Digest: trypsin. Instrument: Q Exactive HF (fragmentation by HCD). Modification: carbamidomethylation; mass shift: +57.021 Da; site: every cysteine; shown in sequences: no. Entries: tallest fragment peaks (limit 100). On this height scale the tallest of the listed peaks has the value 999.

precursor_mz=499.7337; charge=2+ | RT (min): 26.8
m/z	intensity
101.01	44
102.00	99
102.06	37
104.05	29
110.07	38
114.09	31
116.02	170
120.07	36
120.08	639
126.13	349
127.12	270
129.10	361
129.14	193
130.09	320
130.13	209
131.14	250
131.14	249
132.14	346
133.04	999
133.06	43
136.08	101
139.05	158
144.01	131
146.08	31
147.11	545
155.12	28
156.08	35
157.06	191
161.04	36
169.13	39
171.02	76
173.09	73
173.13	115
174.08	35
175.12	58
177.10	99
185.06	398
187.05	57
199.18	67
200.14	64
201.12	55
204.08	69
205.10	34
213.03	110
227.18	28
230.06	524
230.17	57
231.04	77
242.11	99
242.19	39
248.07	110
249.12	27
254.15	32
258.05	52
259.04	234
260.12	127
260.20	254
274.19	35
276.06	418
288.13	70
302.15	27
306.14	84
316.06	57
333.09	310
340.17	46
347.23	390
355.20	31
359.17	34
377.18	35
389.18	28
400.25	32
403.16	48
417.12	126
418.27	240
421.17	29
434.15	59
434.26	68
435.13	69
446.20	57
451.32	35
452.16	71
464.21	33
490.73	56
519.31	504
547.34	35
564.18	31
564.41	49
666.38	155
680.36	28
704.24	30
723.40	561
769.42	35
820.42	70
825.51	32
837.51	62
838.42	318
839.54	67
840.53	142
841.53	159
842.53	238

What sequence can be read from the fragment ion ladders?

From precursor m/z 499.7337 and charge 2+, the neutral mass comes to 997.453 Da.

y-ion series, C-terminus onward, starting at 19.018 (water plus a proton):
y1 147.11: +128.09 = K
y2 260.20: +113.09 = L/I
y3 347.23: +87.03 = S
y4 418.27: +71.04 = A
y5 519.31: +101.04 = T
y6 666.38: +147.07 = F
y7 723.40: +57.02 = G
Whole peptide (MH+) minus the last y ion: 275.06 = possibly C(+57.02) + D

b ions: N-terminus first, starting mass one proton (1.007):
b2 276.06: +275.05 = possibly C(+57.02) + D
b3 333.09: +57.03 = G

These steps get as far as [gap 275.05]GFTASLK, leaving the gaps open. L is written for L/I.

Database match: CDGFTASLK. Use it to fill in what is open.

C[Carbamidomethyl]D weighs 275.058, for the gap of 275.05.
Whole peptide: calculated 997.454 Da, measured 997.453.

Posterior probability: 99%
Ion assignments:
F immonium: 120.08
y(1)-H2O: 129.10
y(1)-NH3: 130.09
a(1): 133.04
y(1): 147.11
TA internal: 173.09
GF-CO internal: 177.10
y(4)-NH3^2: 201.12
GF internal: 205.10
TAS-H2O internal: 242.11
y(2)-H2O: 242.19
a(2): 248.07
FT internal: 249.12
b(2)-H2O: 258.05
TAS internal: 260.12
y(2): 260.20
b(2): 276.06
GFT-H2O internal: 288.13
GFT internal: 306.14
b(3): 333.09
y(3): 347.23
GFTA internal: 377.18
y(4): 418.27
DGFT internal: 421.17
prec-H2O^2: 490.73
y(5): 519.31
y(6): 666.38
y(7): 723.40
y(8)-H2O: 820.42